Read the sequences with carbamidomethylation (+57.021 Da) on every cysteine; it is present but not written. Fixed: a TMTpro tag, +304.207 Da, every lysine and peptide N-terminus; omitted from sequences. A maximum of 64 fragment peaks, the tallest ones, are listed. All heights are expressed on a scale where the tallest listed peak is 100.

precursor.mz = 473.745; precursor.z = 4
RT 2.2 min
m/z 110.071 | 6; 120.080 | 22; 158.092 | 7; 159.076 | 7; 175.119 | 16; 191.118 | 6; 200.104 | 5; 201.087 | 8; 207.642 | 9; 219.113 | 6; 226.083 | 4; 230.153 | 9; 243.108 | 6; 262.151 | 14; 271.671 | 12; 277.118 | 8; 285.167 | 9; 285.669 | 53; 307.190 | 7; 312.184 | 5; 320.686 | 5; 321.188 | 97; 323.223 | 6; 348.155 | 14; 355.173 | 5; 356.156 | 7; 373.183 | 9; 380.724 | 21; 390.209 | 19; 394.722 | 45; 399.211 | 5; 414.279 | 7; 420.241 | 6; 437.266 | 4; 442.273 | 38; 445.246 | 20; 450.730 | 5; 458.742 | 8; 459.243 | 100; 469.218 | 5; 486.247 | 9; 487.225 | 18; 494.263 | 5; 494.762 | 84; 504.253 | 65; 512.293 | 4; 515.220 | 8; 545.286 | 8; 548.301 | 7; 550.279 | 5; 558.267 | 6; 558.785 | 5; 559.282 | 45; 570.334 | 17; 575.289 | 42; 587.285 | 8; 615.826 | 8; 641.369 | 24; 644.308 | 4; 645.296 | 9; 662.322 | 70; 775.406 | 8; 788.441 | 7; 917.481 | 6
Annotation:
- 459.243: b5++
- 321.188: b3++
- 494.762: b6++
- 662.322: y6+
- 504.253: y4+
- 285.669: b2++
- 559.282: b7++
- 394.722: b4++
- 575.289: y5+
- 442.273: b1+
- 641.369: b3+
- 120.080: immonium F
- 390.209: y3+
- 487.225: y4-NH3+
- 570.334: b2+
- 175.119: y1+
- 262.151: y2+
- 348.155: int. AFE
- 373.183: y3-NH3+
- 645.296: y6-NH3+
- 486.247: y4-H2O+
- 277.118: int. FE
- 201.087: int. EA
- 775.406: y7+
- 615.826: b8++
- 159.076: int. SA
- 788.441: b4+
- 158.092: y1-NH3+
- 414.279: a1+
- 917.481: b5+
- 191.118: int. AF-CO
- 243.108: int. NQ
- 219.113: int. AF
- 110.071: immonium H
- 558.267: y5-NH3+
- 312.184: b3-H2O++
- 550.279: b7-H2O++
- 450.730: b5-NH3++
- 200.104: int. QA
- 644.308: y6-H2O+
Interpretation: HQAFEAELSANQSR
How sure: confident, 99%
Formula: C74[13C]7H127N23[15N]2O27 | Explained intensity: 83% | Residues the ladder does not order: none

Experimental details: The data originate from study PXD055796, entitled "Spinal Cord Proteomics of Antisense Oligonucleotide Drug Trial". Material from Homo sapiens was analysed. Sample details: run type: fraction series; material: spinal cord tissue; extract: high-pH reversed-phase peptide fraction; fraction: 54. The proteins had been digested by trypsin. Spectra were recorded on Orbitrap Astral using HCD fragmentation.